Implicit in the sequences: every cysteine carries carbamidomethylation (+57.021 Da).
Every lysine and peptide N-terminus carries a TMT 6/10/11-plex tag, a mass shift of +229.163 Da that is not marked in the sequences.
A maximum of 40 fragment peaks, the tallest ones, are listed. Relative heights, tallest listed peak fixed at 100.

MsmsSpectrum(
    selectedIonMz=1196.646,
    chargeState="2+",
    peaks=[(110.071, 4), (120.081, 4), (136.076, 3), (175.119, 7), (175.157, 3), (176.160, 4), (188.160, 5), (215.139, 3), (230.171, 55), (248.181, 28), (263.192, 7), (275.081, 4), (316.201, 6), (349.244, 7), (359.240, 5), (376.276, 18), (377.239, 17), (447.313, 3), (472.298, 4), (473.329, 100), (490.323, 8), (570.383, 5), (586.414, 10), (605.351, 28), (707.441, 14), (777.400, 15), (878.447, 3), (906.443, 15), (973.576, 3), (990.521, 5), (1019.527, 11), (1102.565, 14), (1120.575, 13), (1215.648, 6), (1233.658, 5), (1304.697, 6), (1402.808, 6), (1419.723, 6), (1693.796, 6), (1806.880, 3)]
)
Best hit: FLDGDELTLADCNLLPK - 0.99
PTMs: only the fixed ones | Theoretical neutral mass: 2391.2761 Da | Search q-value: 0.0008 | Stretches of unproven order: G4-D5, C12-N13
Assigned peaks: immonium F (120.08); int LT (215.14); cleaved tag (230.17); int CN (275.08); a1 (349.24); y1 (376.28); b1 (377.24); y2 (473.33); b2 (490.32); y3 (586.41); b3 (605.35); b5 (777.40); a6 (878.45); b6 (906.44); y6 (973.58); b7 (1019.53); b8-H2O (1102.57); b8 (1120.58); b9-H2O (1215.65); b9 (1233.66); b10 (1304.70); b11 (1419.72); b13 (1693.80); b14 (1806.88)

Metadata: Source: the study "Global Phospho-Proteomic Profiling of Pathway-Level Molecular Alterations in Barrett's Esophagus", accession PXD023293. The sample was prepared from Homo sapiens. Sample details: material: esophageal biopsy; multiplexed: Barrett's esophagus, paired adjacent normal and non-Barrett's control biopsies. Enzyme: trypsin. Spectra were acquired on Q Exactive HF-X. Multiply charged fragments may be listed at their singly charged m/z, since the data were charge-deconvoluted.